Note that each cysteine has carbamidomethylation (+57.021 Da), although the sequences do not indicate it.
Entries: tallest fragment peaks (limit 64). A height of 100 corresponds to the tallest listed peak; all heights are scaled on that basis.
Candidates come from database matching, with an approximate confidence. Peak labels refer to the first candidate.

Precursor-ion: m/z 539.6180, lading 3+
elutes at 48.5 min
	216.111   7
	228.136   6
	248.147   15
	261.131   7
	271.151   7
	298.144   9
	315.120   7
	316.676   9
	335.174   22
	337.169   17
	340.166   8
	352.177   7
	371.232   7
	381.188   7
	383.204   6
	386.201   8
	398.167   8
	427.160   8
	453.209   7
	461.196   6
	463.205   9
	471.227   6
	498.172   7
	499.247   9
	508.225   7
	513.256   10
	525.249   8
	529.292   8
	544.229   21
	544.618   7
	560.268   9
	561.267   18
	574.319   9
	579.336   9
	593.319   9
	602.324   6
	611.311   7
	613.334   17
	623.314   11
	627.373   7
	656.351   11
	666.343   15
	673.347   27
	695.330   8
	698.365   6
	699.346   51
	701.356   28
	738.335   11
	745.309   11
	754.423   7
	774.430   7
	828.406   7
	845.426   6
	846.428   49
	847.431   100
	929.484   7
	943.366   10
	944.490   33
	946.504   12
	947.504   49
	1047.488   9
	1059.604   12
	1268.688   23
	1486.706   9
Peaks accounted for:
ion	m/z
y3	335.174
y5	611.311
y6	698.365
y7	845.426
y8	944.490
y9^2	529.292
b5	461.196
b6	560.268
b7	673.347
y2-17	261.131
y7-17	828.406
b8-18	754.423
Peptide: ASSSQVLVFSYIGMK [firm]
Error: +2.6 ppm
Explained intensity: 17%
Order not shown by the fragments: A1-Q5, Y11-I12, G13-K15

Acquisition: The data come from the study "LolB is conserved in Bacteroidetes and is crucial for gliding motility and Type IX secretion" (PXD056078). This sample is of Flavobacterium johnsoniae origin. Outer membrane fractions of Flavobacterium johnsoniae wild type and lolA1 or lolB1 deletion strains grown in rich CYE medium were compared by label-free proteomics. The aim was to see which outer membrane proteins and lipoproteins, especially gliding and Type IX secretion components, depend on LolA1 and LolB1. Digested with trypsin. MS instrument: timsTOF Pro.